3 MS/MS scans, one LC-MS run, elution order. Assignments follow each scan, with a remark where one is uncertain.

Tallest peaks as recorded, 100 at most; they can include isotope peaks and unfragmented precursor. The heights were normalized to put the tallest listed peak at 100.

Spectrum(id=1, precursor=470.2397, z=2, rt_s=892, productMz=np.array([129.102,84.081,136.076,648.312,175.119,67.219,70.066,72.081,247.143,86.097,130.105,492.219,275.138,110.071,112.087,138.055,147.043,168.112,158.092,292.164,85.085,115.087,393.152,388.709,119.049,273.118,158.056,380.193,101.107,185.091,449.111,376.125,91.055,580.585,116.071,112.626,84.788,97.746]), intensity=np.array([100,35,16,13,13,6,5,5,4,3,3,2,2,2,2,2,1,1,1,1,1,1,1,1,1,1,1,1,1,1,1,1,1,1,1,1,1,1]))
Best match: YKGVVCDR, 90%
PTMs: none
Intensity explained: 42%
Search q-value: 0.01
Taxon: Priestia megaterium
Order not fixed by the main ion series: G3-V4, C6-D7
What each peak is:
| m/z | ion |
|---|---|
| 84.081 | imm. K-17 |
| 136.076 | imm. Y |
| 648.312 | y6 |
| 175.119 | y1 |
| 72.081 | imm. V |
| 492.219 | y4 |
| 275.138 | b2-17 |
| 112.087 | imm. R-17 |
| 158.092 | y1-17 |
| 292.164 | b2 |
| 85.085 | imm. K-17+i |
| 393.152 | y3 |
| 388.709 | y7^2 |
| 273.118 | y2-17 |
| 380.193 | y7-17^2 |
| 101.107 | imm. K |
| 376.125 | y3-17 |

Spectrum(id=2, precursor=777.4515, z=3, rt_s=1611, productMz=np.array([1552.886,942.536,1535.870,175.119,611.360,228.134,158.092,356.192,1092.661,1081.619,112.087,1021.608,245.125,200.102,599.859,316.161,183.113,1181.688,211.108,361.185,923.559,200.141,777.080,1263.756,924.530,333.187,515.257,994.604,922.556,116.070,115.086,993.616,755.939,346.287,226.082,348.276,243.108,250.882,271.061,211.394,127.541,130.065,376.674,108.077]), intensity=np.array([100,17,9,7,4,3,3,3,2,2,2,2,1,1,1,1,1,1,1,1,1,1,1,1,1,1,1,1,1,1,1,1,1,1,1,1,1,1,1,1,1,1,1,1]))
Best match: unidentified

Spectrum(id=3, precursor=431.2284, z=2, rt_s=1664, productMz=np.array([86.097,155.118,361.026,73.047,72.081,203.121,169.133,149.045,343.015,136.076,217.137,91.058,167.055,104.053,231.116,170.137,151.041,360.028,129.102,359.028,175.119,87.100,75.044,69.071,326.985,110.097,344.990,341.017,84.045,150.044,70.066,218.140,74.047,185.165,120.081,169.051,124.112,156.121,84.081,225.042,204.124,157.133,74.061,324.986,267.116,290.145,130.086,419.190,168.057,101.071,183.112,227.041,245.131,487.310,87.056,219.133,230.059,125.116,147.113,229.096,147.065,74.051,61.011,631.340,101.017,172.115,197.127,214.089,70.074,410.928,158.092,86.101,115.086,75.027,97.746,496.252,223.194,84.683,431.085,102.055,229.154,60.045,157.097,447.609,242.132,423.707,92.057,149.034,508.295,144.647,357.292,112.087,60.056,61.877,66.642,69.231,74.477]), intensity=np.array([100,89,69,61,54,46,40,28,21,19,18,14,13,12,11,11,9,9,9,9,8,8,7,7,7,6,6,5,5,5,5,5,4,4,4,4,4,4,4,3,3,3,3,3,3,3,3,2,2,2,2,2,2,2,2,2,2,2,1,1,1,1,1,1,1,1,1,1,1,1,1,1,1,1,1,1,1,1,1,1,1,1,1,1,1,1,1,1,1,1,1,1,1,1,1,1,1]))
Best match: unassigned

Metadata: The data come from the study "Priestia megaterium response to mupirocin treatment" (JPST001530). Biological source: Priestia megaterium NBRC 15308 = ATCC 14581. Conditions of this sample: strain: NBRC 15308 (ATCC 14581). The proteins underwent trypsin digestion. Recorded on Q Exactive.